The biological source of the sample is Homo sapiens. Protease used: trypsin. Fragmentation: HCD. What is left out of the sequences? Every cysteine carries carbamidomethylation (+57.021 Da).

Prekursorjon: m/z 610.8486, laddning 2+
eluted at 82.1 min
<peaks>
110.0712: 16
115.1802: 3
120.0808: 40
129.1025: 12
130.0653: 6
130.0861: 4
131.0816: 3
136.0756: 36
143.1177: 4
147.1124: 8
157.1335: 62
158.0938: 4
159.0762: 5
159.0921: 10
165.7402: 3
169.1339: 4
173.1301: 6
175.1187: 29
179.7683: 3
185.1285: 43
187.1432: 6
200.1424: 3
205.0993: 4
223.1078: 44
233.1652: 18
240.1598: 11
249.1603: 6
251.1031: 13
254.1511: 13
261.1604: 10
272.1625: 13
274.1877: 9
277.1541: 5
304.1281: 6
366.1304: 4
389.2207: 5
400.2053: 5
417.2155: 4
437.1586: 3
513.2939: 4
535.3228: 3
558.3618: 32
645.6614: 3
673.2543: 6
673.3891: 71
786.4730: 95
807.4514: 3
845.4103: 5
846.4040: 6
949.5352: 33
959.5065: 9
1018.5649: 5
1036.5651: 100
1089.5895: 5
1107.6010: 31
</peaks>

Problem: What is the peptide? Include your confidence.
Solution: LASYLDKVQAL [firm]

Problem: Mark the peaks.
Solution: 558.3618 -> y5 | 673.3891 -> y6 | 786.4730 -> y7 | 949.5352 -> y8 | 1036.5651 -> y9 | 1107.6010 -> y10 | 185.1285 -> b2 | 272.1625 -> b3 | 1018.5649 -> b9 | 1089.5895 -> b10 | 254.1511 -> b3-H2O | 417.2155 -> b4-H2O | 157.1335 -> a2 | 131.0816 -> AS-CO internal | 159.0762 -> AS internal | 223.1078 -> SY-CO internal | 249.1603 -> YL-CO internal | 251.1031 -> SY internal | 277.1541 -> YL internal | 136.0756 -> imm Y

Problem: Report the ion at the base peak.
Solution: It is y9 at m/z 1036.5651: the last 9 residues (SYLDKVQAL), charge 1+.

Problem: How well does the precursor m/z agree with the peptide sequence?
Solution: The m/z calculates to 610.8479, so the error is +1.2 ppm.

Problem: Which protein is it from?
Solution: Keratin, type I cytoskeletal 9 (KRT9, P35527), residues 164 to 174.

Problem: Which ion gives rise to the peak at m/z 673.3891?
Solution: At m/z 673.3891 the ion is y6, which denotes the last 6 residues (DKVQAL), charge 1+.